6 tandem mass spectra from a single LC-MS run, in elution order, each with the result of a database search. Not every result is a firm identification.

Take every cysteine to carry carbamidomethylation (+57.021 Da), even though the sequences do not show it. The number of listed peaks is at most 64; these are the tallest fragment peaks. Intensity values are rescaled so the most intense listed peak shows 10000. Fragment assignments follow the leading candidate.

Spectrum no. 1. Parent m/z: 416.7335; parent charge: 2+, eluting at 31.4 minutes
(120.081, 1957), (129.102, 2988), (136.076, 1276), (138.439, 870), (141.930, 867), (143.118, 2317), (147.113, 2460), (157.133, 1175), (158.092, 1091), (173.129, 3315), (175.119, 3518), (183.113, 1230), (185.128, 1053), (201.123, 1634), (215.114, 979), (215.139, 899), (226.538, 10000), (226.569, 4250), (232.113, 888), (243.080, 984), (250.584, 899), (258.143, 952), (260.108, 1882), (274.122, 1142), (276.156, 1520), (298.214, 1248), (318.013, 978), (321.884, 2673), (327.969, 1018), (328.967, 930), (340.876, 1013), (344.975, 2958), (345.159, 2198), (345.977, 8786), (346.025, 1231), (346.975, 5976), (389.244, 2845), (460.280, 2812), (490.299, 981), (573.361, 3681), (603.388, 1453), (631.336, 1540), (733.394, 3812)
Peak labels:
- y_1-H2O+, 129.102
- y_1+, 147.113
- a_2+, 232.113
- y_2-H2O+, 258.143
- b_2+, 260.108
- y_2+, 276.156
- int(LAL), 298.214
- int(CLA), 345.159
- y_3+, 389.244
- y_4+, 460.280
- y_5+, 573.361
- y_6+, 733.394
Peptide candidates:
1. VCLALEK (high, 99%)
Modified residues: only the fixed ones | Backbone bonds with an ion: 6 of 6 | Neutral mass: 831.452 Da

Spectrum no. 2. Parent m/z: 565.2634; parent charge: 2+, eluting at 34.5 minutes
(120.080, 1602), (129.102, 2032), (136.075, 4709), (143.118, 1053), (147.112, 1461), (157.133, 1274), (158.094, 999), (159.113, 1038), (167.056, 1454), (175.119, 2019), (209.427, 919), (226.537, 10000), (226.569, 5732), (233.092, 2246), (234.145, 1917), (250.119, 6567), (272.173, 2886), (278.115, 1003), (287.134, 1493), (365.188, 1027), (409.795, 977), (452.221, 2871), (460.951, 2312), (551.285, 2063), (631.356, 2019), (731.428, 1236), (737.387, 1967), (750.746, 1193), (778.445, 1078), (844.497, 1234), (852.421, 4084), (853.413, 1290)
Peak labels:
- y_1-H2O+, 129.102
- Y immonium, 136.075
- y_1+, 147.112
- y_2+, 234.145
- a_2+, 250.119
- b_2+, 278.115
- y_3+, 365.188
- y_4+, 452.221
- y_5+, 551.285
- y_7+, 737.387
- y_8+, 852.421
Peptide candidates:
1. NYDSVVSMSK (high, 99%)
Modified residues: none | Backbone bonds with an ion: 7 of 9 | Neutral mass: 1128.512 Da

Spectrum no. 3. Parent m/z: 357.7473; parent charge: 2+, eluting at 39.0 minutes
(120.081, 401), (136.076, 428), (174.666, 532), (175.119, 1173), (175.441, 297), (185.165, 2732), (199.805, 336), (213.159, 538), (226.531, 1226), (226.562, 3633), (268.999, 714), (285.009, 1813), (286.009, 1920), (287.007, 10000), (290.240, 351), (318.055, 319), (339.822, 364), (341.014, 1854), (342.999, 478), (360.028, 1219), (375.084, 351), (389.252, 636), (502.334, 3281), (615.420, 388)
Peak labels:
- a_2+, 185.165
- b_2+, 213.159
- y_5+, 502.334
- y_6+, 615.420
Peptide candidates:
1. VIGAVKK (fairly high, 85%)
Modified residues: none | Backbone bonds with an ion: 2 of 6 | Neutral mass: 713.480 Da

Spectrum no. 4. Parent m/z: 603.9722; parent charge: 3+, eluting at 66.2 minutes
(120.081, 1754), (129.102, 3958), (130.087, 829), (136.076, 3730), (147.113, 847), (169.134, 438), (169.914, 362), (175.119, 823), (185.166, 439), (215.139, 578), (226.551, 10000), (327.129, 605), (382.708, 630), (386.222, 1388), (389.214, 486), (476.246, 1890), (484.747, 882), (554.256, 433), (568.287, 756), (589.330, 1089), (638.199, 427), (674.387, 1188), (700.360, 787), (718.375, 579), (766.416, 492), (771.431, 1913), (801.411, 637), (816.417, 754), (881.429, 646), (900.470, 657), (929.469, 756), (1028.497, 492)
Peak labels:
- y_1-H2O+, 129.102
- y_1-NH3+, 130.087
- Y immonium, 136.076
- y_1+, 147.113
- y_4+, 389.214
- y_5+, 476.246
- y_6+, 589.330
- y_7-H2O+, 700.360
- y_7+, 718.375
- b_7+, 766.416
- y_8+, 881.429
- b_8+, 929.469
Peptide candidates:
1. VSDLHTLYYEISGNAK (fairly high, 90%)
Modified residues: none | Backbone bonds with an ion: 7 of 15 | Neutral mass: 1808.895 Da

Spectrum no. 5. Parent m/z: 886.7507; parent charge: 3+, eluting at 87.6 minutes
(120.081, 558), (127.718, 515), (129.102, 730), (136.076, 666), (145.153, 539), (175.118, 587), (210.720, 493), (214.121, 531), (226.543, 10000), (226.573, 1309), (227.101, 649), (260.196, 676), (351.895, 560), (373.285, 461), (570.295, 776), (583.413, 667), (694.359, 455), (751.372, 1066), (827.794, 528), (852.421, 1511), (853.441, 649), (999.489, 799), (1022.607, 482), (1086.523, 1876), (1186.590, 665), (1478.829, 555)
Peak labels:
- F immonium, 120.081
- y_1+, 175.118
- b_2+, 214.121
- b_6+, 570.295
- y_6+, 694.359
- y_7+, 751.372
- y_8+, 852.421
- y_9+, 999.489
- y_10+, 1086.523
Peptide candidates:
1. NVGEAVVESQDVDMVSFTGSEFVGR (fairly high, 90%)
Modified residues: none | Backbone bonds with an ion: 8 of 24 | Neutral mass: 2657.230 Da

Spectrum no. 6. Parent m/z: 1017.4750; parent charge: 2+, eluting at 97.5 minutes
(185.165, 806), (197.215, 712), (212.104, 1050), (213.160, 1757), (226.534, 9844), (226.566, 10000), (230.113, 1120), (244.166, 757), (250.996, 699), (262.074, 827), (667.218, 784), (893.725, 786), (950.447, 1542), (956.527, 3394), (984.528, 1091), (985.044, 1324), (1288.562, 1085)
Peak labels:
- b_3-H2O+, 212.104
- b_3+, 230.113
- y_2+, 244.166
- y_8+, 950.447
Peptide candidates:
1. AASLGEFNFFSAWM(ox)SQPK (low, 60%)
Neutral mass: 2032.935 Da

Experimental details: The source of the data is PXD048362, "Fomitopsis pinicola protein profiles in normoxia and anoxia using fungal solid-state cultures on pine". The sample analysed here came from Fomitopsis pinicola. Cleaved with trypsin. Instrument for these spectra: Orbitrap Exploris 480.